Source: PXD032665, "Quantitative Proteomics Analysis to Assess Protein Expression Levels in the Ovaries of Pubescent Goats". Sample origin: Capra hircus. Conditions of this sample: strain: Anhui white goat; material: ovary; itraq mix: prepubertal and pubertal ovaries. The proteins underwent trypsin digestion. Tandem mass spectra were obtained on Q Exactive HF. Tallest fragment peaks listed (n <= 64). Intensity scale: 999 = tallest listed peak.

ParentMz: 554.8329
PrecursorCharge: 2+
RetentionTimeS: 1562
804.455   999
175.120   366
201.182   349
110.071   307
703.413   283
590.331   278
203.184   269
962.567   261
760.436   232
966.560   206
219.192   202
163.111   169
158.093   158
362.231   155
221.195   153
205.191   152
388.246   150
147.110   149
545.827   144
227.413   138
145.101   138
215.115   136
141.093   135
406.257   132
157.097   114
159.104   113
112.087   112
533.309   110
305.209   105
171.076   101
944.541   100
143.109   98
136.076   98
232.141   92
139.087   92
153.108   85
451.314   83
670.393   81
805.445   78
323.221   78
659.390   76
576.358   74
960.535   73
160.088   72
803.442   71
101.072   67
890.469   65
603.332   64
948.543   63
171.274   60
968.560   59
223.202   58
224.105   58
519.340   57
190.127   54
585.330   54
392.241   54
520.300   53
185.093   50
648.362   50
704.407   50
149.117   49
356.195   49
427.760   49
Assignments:
y1	175.120
y2	232.141
y5	533.309
y6	590.331
y7	703.413
b1	406.257
b2	519.340
b3	576.358
y1-NH3	158.093
y2-NH3	215.115
b4-H2O	659.390
b5-H2O	760.436
precursor-H2O^2+	545.827
imm. R-NH3	112.087
Call: (itraq8)-TIGTTVGR
How sure: 0.90
PTMs: an iTRAQ 8-plex tag on the N-terminus; Calculated monoisotopic mass: 1107.6555 Da; Mass error: -3.8 ppm; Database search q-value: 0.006; Neutral mass: 1107.651 Da; Order not shown by the fragments: T4-V6